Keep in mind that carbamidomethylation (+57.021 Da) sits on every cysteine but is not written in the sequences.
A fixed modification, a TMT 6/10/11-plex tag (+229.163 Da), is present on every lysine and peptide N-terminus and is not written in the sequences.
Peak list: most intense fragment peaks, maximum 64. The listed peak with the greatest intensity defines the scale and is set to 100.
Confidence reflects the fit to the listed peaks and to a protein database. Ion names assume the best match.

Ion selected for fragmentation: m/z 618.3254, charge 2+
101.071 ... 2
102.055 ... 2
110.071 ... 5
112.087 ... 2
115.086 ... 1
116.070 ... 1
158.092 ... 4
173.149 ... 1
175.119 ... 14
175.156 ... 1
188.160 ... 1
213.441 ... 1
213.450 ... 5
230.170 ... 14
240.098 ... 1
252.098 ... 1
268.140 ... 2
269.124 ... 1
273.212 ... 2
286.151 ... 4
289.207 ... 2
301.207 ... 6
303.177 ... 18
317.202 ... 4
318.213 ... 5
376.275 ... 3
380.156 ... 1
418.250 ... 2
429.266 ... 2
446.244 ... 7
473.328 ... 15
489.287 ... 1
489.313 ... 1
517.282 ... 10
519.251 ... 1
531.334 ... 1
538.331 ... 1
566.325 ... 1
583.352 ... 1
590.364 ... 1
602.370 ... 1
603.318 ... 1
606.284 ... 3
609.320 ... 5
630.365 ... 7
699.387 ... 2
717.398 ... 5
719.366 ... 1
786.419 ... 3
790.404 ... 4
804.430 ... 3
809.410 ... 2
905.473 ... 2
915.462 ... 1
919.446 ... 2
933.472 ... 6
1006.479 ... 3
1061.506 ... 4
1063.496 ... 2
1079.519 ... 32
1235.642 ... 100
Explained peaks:
ion	m/z
imm. Q	101.071
imm. E	102.055
imm. R-NH3	112.087
y1-NH3	158.092
y1	175.119
intact tag	230.170
y2-NH3	286.151
a1	289.207
y2	303.177
b1	317.202
a2	418.250
b2	446.244
a3	489.287
b3	517.282
y4	519.251
a4	602.370
y5	606.284
p-H2O²⁺	609.320
b4	630.365
b5-H2O	699.387
b5	717.398
y6	719.366
b6-H2O	786.419
y7	790.404
b6	804.430
a7	905.473
b7-H2O	915.462
y8	919.446
b7	933.472
p	1235.642
Assignment: SEAISSEQR (99%)
Mods: only the fixed ones
Intensity explained: 68%
From protein: Epiplakin (EPPK1, P58107)
Protein positions: 516-524
Species: Homo sapiens

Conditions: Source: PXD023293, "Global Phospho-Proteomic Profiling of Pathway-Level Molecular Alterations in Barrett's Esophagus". Sample from Homo sapiens. Recorded for this sample: material: esophageal biopsy; multiplexed: Barrett's esophagus, paired adjacent normal and non-Barrett's control biopsies. The enzyme used for digestion was trypsin. Instrument: Q Exactive HF-X. Charge deconvolution was applied to those fragments whose charge was readable.